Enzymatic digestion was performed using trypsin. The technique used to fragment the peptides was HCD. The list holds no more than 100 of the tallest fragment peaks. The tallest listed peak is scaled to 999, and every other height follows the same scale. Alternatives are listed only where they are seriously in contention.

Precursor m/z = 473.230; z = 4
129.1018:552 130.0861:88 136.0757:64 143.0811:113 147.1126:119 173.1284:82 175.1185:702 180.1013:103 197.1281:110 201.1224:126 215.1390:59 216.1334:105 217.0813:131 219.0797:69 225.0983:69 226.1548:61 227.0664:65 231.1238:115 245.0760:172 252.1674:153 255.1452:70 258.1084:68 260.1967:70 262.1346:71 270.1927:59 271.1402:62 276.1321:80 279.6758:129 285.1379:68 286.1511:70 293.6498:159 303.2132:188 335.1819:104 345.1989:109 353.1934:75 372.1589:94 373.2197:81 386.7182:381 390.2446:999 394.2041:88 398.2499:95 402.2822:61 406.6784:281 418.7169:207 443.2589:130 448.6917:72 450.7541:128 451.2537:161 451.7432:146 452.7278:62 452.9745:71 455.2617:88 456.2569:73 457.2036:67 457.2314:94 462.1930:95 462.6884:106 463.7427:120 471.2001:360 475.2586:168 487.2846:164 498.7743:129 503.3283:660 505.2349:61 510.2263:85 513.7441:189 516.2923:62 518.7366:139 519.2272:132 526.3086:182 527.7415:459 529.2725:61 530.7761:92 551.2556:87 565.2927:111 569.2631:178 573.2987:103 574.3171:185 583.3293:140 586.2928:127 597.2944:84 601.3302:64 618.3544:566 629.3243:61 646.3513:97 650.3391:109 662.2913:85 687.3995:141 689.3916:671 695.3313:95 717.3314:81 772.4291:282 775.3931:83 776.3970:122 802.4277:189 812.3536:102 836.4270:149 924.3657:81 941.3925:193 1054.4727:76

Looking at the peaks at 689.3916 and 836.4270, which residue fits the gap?
Observed 147.0354, residue mass 147.0354, matched to methionine (M) with oxidation.

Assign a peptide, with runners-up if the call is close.
SKHSEQDELM[Oxidation]ADISKR, probability 0.98

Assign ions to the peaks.
  390.2446 y3
  175.1185 y1
  689.3916 y6
  503.3283 y4
  618.3544 y5
  527.7415 b9++
  386.7182 y7-CH4SO++
  471.2001 b8++
  772.4291 y7-CH4SO
  406.6784 b7++
  418.7169 y7++
  941.3925 b8
  303.2132 y2
  569.2631 b5
  245.0760 internal DE
  475.2586 y8++
  252.1674 y4++
  836.4270 y7
  518.7366 b9-H2O++
  519.2272 b9-NH3++
  217.0813 internal SE
  443.2589 y8-CH4SO++
  201.1224 internal IS
  565.2927 y10-CH4SO++
  345.1989 y6++
  462.6884 b8-NH3++
  216.1334 b2
  335.1819 b3-H2O
  812.3536 b7
  462.1930 b8-H2O++
  457.2314 prec-CH4SO++++
  530.7761 y9-H2O++
  551.2556 b5-H2O
  597.2944 y10++
  173.1284 internal IS-CO
  373.2197 y3-NH3
  924.3657 b8-NH3
  717.3314 y12-NH3++
  276.1321 b5-H2O++
  1054.4727 b9
  353.1934 b3
  219.0797 internal M[Oxidation]A
  225.0983 internal HS
  285.1379 b5++
  258.1084 internal EQ
  227.0664 internal DE-H2O
  601.3302 y5-NH3